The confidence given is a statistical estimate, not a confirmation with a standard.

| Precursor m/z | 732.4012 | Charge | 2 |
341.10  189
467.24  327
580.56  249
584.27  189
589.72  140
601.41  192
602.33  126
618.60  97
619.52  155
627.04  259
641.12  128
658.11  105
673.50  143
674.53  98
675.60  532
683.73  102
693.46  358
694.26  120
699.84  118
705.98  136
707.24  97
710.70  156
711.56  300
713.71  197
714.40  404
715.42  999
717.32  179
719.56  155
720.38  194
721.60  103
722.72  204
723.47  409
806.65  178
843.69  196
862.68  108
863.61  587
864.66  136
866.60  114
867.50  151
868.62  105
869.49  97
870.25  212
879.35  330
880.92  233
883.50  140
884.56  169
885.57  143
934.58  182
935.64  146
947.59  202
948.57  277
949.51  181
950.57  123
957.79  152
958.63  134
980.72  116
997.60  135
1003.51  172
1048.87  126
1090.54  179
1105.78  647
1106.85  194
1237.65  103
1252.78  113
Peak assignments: 341.10: b3-H2O, 467.24: y5, 580.56: y6, 584.27: b6-NH3, 601.41: b6, 627.04: y13^2+, 675.60: y14^2+, 693.46: y7, 723.47: precursor-H2O^2+, 806.65: y8, 863.61: y9, 864.66: y9 iso1, 866.60: b9-H2O, 867.50: b9-NH3, 868.62: b9-NH3 iso1, 884.56: b9, 934.58: y10, 997.60: b10, 1048.87: y11, 1105.78: y12, 1106.85: y12 iso1, 1237.65: b13-NH3, 1252.78: y13
Ranking:
  NPFGNAGLLLGEAGK[Label:13C(6)]: 0.99
Elemental formula: C59[13C]6H104N18O20
Monoisotopic mass: 1462.7876 Da
Precursor mass error: +0.2 ppm
Share of listed intensity explained: 43%
Bonds covered: 10 of 14
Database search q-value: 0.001
Source protein: Very long-chain specific acyl-CoA dehydrogenase, mitochondrial (ACADVL, P49748)
Organism: Homo sapiens
Observed mass: 1462.788 Da

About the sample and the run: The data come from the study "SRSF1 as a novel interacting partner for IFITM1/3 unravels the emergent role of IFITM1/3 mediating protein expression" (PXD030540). The sample was sourced from Homo sapiens. Recorded for this sample: strain: SiHa; material: cell lysate streptavidin pull-down eluate; time: 24 h after transfection; extract: streptavidin affinity purification; silac mix: SBP-IFITM1 pull-down vs SBP-empty vector pull-down. The enzyme used for digestion was trypsin. Instrument: LTQ Orbitrap Elite, CID. MS2 resolution: low (0.5 m/z tolerance).